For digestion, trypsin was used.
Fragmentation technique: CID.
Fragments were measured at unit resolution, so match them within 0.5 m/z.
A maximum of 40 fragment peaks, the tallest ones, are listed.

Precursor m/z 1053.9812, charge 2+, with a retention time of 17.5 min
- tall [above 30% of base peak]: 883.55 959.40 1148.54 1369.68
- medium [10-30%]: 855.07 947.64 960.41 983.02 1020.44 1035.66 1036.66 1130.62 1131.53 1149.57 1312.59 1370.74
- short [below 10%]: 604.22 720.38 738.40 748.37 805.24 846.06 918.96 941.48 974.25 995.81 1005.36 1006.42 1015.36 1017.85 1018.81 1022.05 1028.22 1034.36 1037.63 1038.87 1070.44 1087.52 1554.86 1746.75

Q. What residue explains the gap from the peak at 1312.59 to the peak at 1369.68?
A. A gap of 57.09 fits glycine (G), residue mass 57.02.

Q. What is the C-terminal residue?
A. R, arginine.

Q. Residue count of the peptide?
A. Length: 25 residues.

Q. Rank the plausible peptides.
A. AAAGAGPGGQGPQQPGGGSGADEGR
ID confidence: 99%

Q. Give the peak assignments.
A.
  604.22 y6
  748.37 y8
  805.24 y9
  959.40 y11
  1087.52 y12
  1312.59 y14
  1369.68 y15
  1554.86 y17
  855.07 y19++
  883.55 y20++
  918.96 y21++
  947.64 y22++
  983.02 y23++
  738.40 b10
  1020.44 b13
  1148.54 b14
  1746.75 b22
  941.48 y11-H2O
  1070.44 y12-NH3
  846.06 y19-H2O++
  720.38 b10-H2O
  1130.62 b14-H2O
  960.41 y11 isotope
  1149.57 b14 isotope
  1370.74 y15 isotope

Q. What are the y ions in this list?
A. y6, y8, y9, y11, y12, y14, y15, y17, y19, y20, y21, y22 and y23.

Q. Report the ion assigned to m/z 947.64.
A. m/z 947.64 represents y22++, namely the last 22 residues (GAGPGGQGPQQPGGGSGADEGR), charge 2+.

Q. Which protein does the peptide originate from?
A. Potassium channel tetramerisation-type BTB domain-containing protein (CHLRE_16g679876v5, A0A2K3CU14), residues 314 to 338.